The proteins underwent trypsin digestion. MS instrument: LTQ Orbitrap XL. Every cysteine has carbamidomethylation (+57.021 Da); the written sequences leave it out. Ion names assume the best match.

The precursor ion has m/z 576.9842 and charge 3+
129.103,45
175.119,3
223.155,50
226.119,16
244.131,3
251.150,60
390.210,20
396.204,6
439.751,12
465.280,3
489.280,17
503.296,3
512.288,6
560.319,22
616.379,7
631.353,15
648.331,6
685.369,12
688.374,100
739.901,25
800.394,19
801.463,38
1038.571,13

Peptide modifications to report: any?
No, there is none to report.

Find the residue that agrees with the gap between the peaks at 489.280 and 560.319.
The interval measures 71.039 and matches alanine (A), residue mass 71.037.

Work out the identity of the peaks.
- 175.119: y1+
- 223.155: a2+
- 244.131: internal DK
- 251.150: b2+
- 390.210: y4+
- 396.204: b3-H2O+
- 465.280: y10++
- 489.280: y5+
- 512.288: b9-H2O++
- 560.319: y6+
- 631.353: y7+
- 685.369: b6+
- 688.374: y8+
- 739.901: y15++
- 800.394: b7+
- 801.463: y9+

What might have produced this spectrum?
{"HLYSLADKLGAAVGASR": "99%"}

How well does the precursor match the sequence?
We calculate m/z 576.9846, so the error is -0.6 ppm.